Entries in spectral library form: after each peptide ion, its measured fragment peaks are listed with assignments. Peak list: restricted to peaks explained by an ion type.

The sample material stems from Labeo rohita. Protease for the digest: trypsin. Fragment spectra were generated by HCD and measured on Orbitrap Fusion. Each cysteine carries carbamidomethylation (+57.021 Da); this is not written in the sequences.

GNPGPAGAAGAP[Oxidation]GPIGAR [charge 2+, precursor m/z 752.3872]
m/z: 127.085 Int.: 1.0 int. PG-CO
m/z: 155.043 Int.: 1.4 b2-NH3
m/z: 155.079 Int.: 6.8 int. PG
m/z: 169.095 Int.: 1.9 int. PA
m/z: 172.070 Int.: 3.8 b2
m/z: 175.117 Int.: 2.7 y1
m/z: 226.116 Int.: 3.1 int. GPA
m/z: 252.096 Int.: 3.5 b3-NH3
m/z: 252.131 Int.: 2.5 int. PGP
m/z: 269.121 Int.: 1.6 b3
m/z: 283.137 Int.: 1.4 int. GPAG
m/z: 297.153 Int.: 3.9 int. PAGA
m/z: 303.174 Int.: 4.1 y3
m/z: 309.116 Int.: 8.7 b4-NH3
m/z: 323.168 Int.: 9.5 int. PGPA
m/z: 326.143 Int.: 3.4 b4
m/z: 368.189 Int.: 2.5 int. PAGAA
m/z: 380.189 Int.: 5.7 int. PGPAG
m/z: 406.169 Int.: 1.9 b5-NH3
m/z: 425.210 Int.: 1.8 int. PAGAAG
m/z: 451.225 Int.: 7.9 int. PGPAGA
m/z: 477.204 Int.: 4.8 b6-NH3
m/z: 513.309 Int.: 1.3 y5
m/z: 534.225 Int.: 4.9 b7-NH3
m/z: 570.329 Int.: 1.6 y6
m/z: 589.812 Int.: 19.5 y14 2+
m/z: 605.266 Int.: 3.2 b8-NH3
m/z: 618.324 Int.: 5.1 y15 2+
m/z: 622.292 Int.: 3.0 b8
m/z: 666.347 Int.: 2.8 y7-NH3
m/z: 666.848 Int.: 100.0 y16 2+
m/z: 676.295 Int.: 2.1 b9-NH3
m/z: 683.377 Int.: 32.2 y7
m/z: 693.324 Int.: 2.2 b9
m/z: 743.370 Int.: 1.8 precursor-H2O 2+
m/z: 743.874 Int.: 1.8 precursor-H2O 2+ 13C
m/z: 754.411 Int.: 6.0 y8
m/z: 811.433 Int.: 28.8 y9
m/z: 821.380 Int.: 2.5 b11
m/z: 882.469 Int.: 28.2 y10
m/z: 953.506 Int.: 11.7 y11
m/z: 1010.527 Int.: 27.2 y12
m/z: 1081.560 Int.: 6.2 y13
m/z: 1178.614 Int.: 20.7 y14
m/z: 1235.636 Int.: 12.7 y15
m/z: 1332.691 Int.: 2.8 y16
Assignment confidence: fairly high

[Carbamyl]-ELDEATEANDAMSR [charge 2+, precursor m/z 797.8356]
m/z: 102.054 Int.: 14.0 imm(E)
m/z: 145.060 Int.: 15.5 a1
m/z: 173.054 Int.: 62.3 b1
m/z: 175.117 Int.: 40.7 y1
m/z: 262.148 Int.: 21.7 y2
m/z: 286.139 Int.: 20.0 b2
m/z: 358.156 Int.: 31.1 int. LDE
m/z: 401.164 Int.: 30.7 b3
m/z: 464.224 Int.: 16.7 y4
m/z: 530.205 Int.: 28.0 b4
m/z: 693.297 Int.: 35.4 y6
m/z: 764.331 Int.: 47.2 y7
m/z: 893.368 Int.: 49.7 y8
m/z: 994.415 Int.: 100.0 y9
m/z: 1065.449 Int.: 56.6 y10
m/z: 1194.495 Int.: 19.3 y11
m/z: 1309.533 Int.: 20.0 y12
Assignment confidence: fairly high

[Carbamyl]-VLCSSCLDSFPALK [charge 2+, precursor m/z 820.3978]
m/z: 115.085 Int.: 19.0 a1
m/z: 120.080 Int.: 6.2 imm(F)
m/z: 129.101 Int.: 3.6 y1-H2O
m/z: 130.085 Int.: 6.1 y1-NH3
m/z: 133.042 Int.: 21.4 imm(C(cam))
m/z: 143.080 Int.: 24.4 b1
m/z: 147.111 Int.: 13.3 y1
m/z: 169.095 Int.: 4.7 int. PA
m/z: 220.073 Int.: 6.9 int. CS-CO
m/z: 230.056 Int.: 3.8 int. CS-H2O
m/z: 246.125 Int.: 8.2 int. LC-CO
m/z: 248.068 Int.: 9.5 int. CS
m/z: 256.164 Int.: 26.0 b2
m/z: 260.195 Int.: 13.0 y2
m/z: 274.120 Int.: 20.6 int. LC
m/z: 282.179 Int.: 8.1 int. PAL
m/z: 317.090 Int.: 6.3 int. CSS-H2O
m/z: 335.098 Int.: 5.9 int. CSS
m/z: 343.141 Int.: 2.7 int. LCS-H2O
m/z: 361.149 Int.: 4.8 int. LCS
m/z: 389.144 Int.: 5.0 int. CLD
m/z: 416.193 Int.: 7.2 b3
m/z: 428.283 Int.: 100.0 y4
m/z: 448.180 Int.: 3.6 int. LCSS
m/z: 503.228 Int.: 3.6 b4
m/z: 575.350 Int.: 13.4 y5
m/z: 662.383 Int.: 19.5 y6
m/z: 683.798 Int.: 3.5 y12-H2O 2+
m/z: 692.812 Int.: 6.2 y12 2+
m/z: 777.405 Int.: 26.5 y7
m/z: 890.492 Int.: 21.7 y8
m/z: 1050.521 Int.: 23.4 y9
m/z: 1137.550 Int.: 32.5 y10
m/z: 1207.569 Int.: 4.2 y11-NH3
m/z: 1224.583 Int.: 56.0 y11
m/z: 1384.613 Int.: 21.8 y12
m/z: 1497.701 Int.: 4.5 y13
Assignment confidence: fairly high